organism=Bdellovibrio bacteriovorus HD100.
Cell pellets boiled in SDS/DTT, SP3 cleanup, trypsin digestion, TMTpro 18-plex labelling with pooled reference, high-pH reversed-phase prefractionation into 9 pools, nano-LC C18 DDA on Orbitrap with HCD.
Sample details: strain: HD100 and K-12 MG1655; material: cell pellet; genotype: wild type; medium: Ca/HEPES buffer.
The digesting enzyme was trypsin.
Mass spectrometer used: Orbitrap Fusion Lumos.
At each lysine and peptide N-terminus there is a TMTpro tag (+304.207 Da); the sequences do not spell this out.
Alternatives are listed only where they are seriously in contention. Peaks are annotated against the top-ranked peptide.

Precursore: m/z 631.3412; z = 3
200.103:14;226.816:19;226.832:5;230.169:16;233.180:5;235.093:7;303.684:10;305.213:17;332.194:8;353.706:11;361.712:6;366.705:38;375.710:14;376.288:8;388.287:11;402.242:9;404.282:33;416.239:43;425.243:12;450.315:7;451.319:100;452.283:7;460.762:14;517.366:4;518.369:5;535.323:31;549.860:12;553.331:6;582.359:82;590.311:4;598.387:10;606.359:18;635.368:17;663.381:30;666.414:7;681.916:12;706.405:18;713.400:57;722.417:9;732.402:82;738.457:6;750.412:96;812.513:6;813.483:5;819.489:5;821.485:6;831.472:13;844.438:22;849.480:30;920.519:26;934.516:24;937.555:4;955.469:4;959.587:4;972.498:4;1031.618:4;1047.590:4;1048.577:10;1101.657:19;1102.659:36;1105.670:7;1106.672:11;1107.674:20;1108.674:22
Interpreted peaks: y_1 451.32, y_2 582.36, y_3 713.40, y_4 844.44, y_5 972.50, b_1 404.28, b_2 535.32, b_3 606.36, b_4 663.38, b_5 750.41, b_6 849.48, b_7 920.52, b_8 1048.58, y_5-NH3 955.47, b_5-H2O 732.40, b_6-H2O 831.47, a_1 376.29, a_5 722.42, a_6 821.49, int(AQ) 200.10, tag ion 305.21
Likeliest peptide: VMAGSVAQMMMK (prob. 0.99)
PTMs: only the fixed ones; Formula: C68[13C]14H144N16[15N]4O21S4; Monoisotopic mass: 1891.0049 Da; Backbone bonds with an ion: 11 of 11; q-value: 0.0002; Protein match: Chorismate synthase (aroC, Q6MHP7); Organism: Bdellovibrio bacteriovorus; Measured neutral mass: 1891.002 Da; Order not shown by the fragments: none